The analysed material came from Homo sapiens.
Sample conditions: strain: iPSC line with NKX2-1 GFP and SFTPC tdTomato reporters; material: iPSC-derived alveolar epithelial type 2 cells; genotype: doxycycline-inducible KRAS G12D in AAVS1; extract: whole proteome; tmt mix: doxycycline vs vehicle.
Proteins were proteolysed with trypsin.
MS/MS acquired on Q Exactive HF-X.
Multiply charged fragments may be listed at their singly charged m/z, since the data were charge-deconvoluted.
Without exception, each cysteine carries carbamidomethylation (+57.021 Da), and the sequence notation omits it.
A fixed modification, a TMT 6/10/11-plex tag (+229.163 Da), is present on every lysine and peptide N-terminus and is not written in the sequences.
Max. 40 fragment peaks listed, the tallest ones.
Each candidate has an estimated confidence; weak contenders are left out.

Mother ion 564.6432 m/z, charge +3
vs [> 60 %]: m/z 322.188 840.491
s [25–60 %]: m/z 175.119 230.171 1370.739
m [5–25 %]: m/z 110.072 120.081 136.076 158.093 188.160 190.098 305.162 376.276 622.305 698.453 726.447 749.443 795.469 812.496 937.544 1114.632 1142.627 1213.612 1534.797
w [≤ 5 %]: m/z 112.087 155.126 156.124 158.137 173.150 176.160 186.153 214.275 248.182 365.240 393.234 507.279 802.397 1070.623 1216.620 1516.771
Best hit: YNDYKLDFR, very high
PTMs: only the fixed ones
Formula: C73[13C]8H120N16[15N]2O21
Monoisotopic mass: 1690.9085 Da
Precursor mass error: -0.4 ppm
Share of listed intensity explained: 61%
Taxon: Homo sapiens
Order not fixed by the main ion series: Y4-K5, L6-D7
Fragment ions: 175.119 [y1 +R]; 322.188 [y2 +F]; 1070.623 [y6]; 393.234 [b1 +Y]; 507.279 [b2 +N]; 622.305 [b3 +D]; 1142.627 [b5 +YK]; 1370.739 [b7 +LD]; 158.093 [y1-NH3]; 305.162 [y2-NH3]; 365.240 [a1]; 1114.632 [a5]; 749.443 [DYKL internal]; 112.087 [imm(R-NH3)]; 120.081 [imm(F)]; 136.076 [imm(Y)]; 230.171 [whole tag]